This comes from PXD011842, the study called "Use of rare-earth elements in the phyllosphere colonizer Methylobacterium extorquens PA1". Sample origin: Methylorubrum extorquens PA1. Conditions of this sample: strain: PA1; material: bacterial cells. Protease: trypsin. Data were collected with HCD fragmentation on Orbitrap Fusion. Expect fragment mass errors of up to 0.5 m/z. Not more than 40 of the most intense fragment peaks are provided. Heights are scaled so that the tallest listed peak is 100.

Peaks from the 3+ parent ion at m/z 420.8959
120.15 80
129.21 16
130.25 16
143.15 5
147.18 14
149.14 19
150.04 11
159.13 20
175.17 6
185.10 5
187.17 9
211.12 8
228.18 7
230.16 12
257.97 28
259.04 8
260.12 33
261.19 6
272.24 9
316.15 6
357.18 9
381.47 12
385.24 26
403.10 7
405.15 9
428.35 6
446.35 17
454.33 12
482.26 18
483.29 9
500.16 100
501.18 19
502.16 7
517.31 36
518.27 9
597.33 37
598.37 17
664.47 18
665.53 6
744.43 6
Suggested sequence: RVEDPFAWLK, 99%
PTMs: none
Elemental formula: C60H89N15O15
Calculated monoisotopic mass: 1259.6663 Da
Precursor mass error: -0.3 ppm
Intensity explained: 68%
Cleavages seen: 7 of 9
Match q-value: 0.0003
Observed mass: 1259.666 Da
Stretches of unproven order: R1-E3
Assigned peaks: y1 at 147.18 | y2 at 260.12 | y3 at 446.35 | y4 at 517.31 | y5 at 664.47 | y6++ at 381.47 | b3 at 385.24 | b4 at 500.16 | b5 at 597.33 | b6 at 744.43 | y3-H2O at 428.35 | b4-H2O at 482.26 | a2 at 228.18 | a3 at 357.18 | immonium F at 120.15 | immonium W at 159.13 | y4 isotope at 518.27 | b5 isotope at 598.37 | y5 isotope at 665.53